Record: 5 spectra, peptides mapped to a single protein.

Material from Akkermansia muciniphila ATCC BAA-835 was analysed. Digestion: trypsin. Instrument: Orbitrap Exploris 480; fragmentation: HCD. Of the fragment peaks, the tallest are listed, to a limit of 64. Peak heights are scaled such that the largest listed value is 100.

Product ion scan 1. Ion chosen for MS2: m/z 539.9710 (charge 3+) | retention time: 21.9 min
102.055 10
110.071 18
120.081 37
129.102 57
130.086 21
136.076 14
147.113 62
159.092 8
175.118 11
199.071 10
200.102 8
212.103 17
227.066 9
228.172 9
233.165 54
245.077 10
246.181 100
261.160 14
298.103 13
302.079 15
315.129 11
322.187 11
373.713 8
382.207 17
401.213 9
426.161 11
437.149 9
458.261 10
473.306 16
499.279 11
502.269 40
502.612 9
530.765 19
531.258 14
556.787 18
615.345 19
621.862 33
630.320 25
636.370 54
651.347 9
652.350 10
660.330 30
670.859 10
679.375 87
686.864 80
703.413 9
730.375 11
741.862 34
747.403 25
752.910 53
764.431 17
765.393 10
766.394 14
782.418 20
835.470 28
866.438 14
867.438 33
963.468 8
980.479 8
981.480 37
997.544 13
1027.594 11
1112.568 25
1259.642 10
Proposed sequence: LFDSKNLSRVPDVK - 99%
Fragment matches: 246.181 -> y2+, 679.375 -> y12++, 686.864 -> b12++, 147.113 -> y1+, 129.102 -> y1-H2O+, 233.165 -> a2+, 752.910 -> y13++, 120.081 -> immonium F, 621.862 -> y11++, 130.086 -> y1-NH3+, 261.160 -> b2+, 1027.594 -> y9+, 458.261 -> y4+, 670.859 -> y12-NH3++, 401.213 -> b7-NH3++, 228.172 -> y2-H2O+

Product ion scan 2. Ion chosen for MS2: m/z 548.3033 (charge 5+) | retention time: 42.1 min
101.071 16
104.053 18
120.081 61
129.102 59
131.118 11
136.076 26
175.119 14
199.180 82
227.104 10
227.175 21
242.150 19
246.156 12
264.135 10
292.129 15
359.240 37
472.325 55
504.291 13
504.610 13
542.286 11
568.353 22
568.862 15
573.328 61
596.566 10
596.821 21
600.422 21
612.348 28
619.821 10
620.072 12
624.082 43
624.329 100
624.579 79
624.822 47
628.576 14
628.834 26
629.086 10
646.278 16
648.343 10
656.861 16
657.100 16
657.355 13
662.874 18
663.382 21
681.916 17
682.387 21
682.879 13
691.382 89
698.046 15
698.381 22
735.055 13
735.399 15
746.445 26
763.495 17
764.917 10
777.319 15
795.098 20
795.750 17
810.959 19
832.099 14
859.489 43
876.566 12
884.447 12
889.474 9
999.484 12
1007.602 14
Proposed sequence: LLQYQKDMPEENIKMLYKLLAR - 99%
Fragment matches: 199.180 -> a2+, 573.328 -> y14+++, 472.325 -> y4+, 859.489 -> y14++, 359.240 -> y3+, 136.076 -> immonium Y, 746.445 -> y12++, 698.381 -> y17+++ 13C, 568.353 -> y9++, 600.422 -> y5+, 227.175 -> b2+, 795.098 -> y19+++, 810.959 -> y13++, 104.053 -> immonium M, 681.916 -> y11++, 763.495 -> y6+, 101.071 -> immonium Q, 698.046 -> y17+++, 1007.602 -> y8+, 175.119 -> y1+, 246.156 -> y2+, 876.566 -> y7+, 889.474 -> b7+

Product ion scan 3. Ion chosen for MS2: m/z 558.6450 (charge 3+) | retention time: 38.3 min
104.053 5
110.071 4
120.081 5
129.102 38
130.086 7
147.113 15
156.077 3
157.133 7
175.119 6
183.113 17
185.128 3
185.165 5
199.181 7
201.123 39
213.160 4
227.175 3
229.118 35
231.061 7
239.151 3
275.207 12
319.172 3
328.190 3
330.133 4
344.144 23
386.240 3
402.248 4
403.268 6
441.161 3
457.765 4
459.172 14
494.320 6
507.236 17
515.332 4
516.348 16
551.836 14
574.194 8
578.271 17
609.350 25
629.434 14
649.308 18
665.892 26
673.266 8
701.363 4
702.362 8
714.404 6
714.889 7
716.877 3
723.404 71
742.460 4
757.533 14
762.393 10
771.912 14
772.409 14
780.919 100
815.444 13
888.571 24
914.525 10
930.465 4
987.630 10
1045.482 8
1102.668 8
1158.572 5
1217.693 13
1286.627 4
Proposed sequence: LDDLDDVMKILQKK - 99%
Fragment matches: 780.919 -> y13++, 723.404 -> y12++, 201.123 -> a2+, 129.102 -> y1-H2O+, 229.118 -> b2+, 665.892 -> y11++, 609.350 -> y10++, 888.571 -> y7+, 344.144 -> b3+, 516.348 -> y4+, 147.113 -> y1+, 772.409 -> y13-NH3++, 757.533 -> y6+, 459.172 -> internal DDLD, 551.836 -> y9++, 771.912 -> y13-H2O++, 629.434 -> y5+, 1217.693 -> y10+, 275.207 -> y2+, 987.630 -> y8+, 1045.482 -> b9+, 1102.668 -> y9+, 231.061 -> internal DD, 130.086 -> y1-NH3+, 714.889 -> y12-NH3++, 199.181 -> internal IL-CO, 494.320 -> y8++, 403.268 -> y3+, 714.404 -> y12-H2O++, 104.053 -> immonium M, 1158.572 -> b10+, 227.175 -> internal IL, 386.240 -> y3-NH3+

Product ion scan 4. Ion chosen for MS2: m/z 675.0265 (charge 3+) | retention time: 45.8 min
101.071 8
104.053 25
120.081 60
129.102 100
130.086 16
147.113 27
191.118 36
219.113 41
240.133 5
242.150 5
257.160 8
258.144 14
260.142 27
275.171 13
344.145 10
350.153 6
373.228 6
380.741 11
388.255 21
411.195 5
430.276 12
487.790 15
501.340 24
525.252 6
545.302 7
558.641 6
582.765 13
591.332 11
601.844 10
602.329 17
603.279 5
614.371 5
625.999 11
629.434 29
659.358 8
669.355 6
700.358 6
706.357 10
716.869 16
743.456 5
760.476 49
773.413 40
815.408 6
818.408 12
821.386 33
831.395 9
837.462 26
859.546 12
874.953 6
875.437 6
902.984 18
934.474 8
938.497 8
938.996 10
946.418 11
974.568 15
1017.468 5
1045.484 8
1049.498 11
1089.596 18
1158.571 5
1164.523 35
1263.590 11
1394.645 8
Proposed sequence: FAMKLDDLDDVMKILQK - 99%
Fragment matches: 129.102 -> y1-H2O+, 120.081 -> immonium F, 760.476 -> y6+, 219.113 -> b2+, 773.413 -> y13++, 191.118 -> a2+, 1164.523 -> b10+, 821.386 -> b7+, 629.434 -> y5+, 260.142 -> internal MK, 147.113 -> y1+, 837.462 -> y14++, 104.053 -> immonium M, 501.340 -> y4+, 388.255 -> y3+, 902.984 -> y15++, 1089.596 -> y9+, 716.869 -> y12++, 130.086 -> y1-NH3+, 487.790 -> y8++, 974.568 -> y8+, 258.144 -> y2-NH3+, 582.765 -> b10++, 275.171 -> y2+, 818.408 -> b14++, 859.546 -> y7+, 430.276 -> y7++, 625.999 -> y16+++, 380.741 -> y6++, 1049.498 -> b9+, 591.332 -> b5+, 1263.590 -> b11+, 601.844 -> y10++, 344.145 -> internal LDD, 938.996 -> y16++ 13C, 706.357 -> b6+, 257.160 -> y2-H2O+, 1394.645 -> b12+, 659.358 -> y11++, 934.474 -> b8+, 938.497 -> y16++, 101.071 -> immonium Q, 545.302 -> y9++, 558.641 -> y14+++, 874.953 -> b15++, 350.153 -> b3+, 669.355 -> p-NH3+++, 525.252 -> b9++, 373.228 -> internal MKL, 411.195 -> b7++, 242.150 -> internal LQ

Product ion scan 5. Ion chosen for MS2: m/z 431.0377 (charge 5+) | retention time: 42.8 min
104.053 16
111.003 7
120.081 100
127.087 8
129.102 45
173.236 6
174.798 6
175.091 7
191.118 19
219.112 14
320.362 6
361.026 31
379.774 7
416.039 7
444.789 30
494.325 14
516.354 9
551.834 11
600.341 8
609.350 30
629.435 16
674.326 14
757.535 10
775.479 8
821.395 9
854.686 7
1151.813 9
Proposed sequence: FAMKLDDLDDVMKILQKK - 99%
Fragment matches: 120.081 -> immonium F, 129.102 -> y1-H2O+, 444.789 -> y7++, 609.350 -> y10++, 191.118 -> a2+, 629.435 -> y5+, 104.053 -> immonium M, 494.325 -> y8++, 219.112 -> b2+, 551.834 -> y9++, 757.535 -> y6+, 821.395 -> b7+, 516.354 -> y4+, 600.341 -> y10-H2O++

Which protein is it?
Uncharacterized protein (Amuc_0126, B2ULS6).

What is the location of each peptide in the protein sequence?
LFDSKNLSRVPDVK (360-373), FAMKLDDLDDVMKILQK (482-498), FAMKLDDLDDVMKILQKK (482-499), LDDLDDVMKILQKK (486-499), LLQYQKDMPEENIKMLYKLLAR (532-553).

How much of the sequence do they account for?
Coverage: 54 of 769 residues, 7%.